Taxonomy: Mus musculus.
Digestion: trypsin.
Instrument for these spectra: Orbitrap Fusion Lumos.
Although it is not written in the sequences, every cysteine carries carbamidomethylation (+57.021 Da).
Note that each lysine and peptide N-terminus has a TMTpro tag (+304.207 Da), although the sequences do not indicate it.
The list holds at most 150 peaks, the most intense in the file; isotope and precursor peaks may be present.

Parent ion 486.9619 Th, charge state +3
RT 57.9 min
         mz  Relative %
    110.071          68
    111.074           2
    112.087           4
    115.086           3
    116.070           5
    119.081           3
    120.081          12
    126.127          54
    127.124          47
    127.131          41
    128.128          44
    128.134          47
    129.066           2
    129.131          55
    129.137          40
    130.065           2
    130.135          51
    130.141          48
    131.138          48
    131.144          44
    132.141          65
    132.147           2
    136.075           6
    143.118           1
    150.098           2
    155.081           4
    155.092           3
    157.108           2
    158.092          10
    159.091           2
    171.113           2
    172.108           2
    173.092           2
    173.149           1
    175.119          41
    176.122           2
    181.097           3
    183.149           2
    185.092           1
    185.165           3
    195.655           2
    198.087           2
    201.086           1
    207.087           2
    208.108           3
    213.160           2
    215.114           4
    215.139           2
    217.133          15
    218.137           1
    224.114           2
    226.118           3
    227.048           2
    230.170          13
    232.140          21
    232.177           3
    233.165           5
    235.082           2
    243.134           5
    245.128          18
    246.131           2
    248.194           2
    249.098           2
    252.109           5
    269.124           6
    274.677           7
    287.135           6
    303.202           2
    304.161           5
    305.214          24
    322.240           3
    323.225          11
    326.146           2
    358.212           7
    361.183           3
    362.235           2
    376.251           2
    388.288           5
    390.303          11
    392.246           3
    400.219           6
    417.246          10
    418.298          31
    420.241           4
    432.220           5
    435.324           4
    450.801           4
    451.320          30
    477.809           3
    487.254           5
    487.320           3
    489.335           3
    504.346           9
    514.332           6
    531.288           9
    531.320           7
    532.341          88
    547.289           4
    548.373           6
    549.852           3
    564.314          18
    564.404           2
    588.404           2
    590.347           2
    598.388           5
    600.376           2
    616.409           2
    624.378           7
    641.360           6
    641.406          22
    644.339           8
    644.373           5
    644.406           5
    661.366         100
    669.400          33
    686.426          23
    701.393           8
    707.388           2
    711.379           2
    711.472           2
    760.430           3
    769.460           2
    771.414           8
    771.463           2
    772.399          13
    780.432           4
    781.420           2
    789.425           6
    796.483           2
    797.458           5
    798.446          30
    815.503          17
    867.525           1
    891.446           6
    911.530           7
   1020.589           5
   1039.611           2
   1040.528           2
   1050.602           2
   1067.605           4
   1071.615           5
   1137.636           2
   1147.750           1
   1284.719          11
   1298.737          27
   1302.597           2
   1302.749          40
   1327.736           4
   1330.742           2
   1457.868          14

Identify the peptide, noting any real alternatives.
SRLPGIVAEGR
ID confidence: 0.99

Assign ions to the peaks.
112.087 = imm R-NH3; 126.127 = tag reporter; 127.124 = tag reporter; 127.131 = tag reporter; 128.128 = tag reporter; 128.134 = tag reporter; 129.131 = tag reporter; 129.137 = tag reporter; 130.135 = tag reporter; 130.141 = tag reporter; 131.138 = tag reporter; 131.144 = tag reporter; 132.141 = tag reporter; 132.147 = tag reporter; 157.108 = y1-H2O; 158.092 = y1-NH3; 175.119 = y1; 176.122 = y1 M+1; 181.097 = y3^2; 215.114 = y2-NH3; 232.140 = y2; 274.677 = b2^2; 305.214 = tag ion; 361.183 = y3; 392.246 = b1; 432.220 = y4; 514.332 = b7^2; 531.288 = y5; 531.320 = b2-NH3; 549.852 = b8^2; 644.373 = y6; 644.406 = b3-NH3; 701.393 = y7; 780.432 = y8-H2O; 781.420 = y8-NH3; 798.446 = y8; 815.503 = b5; 911.530 = y9; 1050.602 = y10-NH3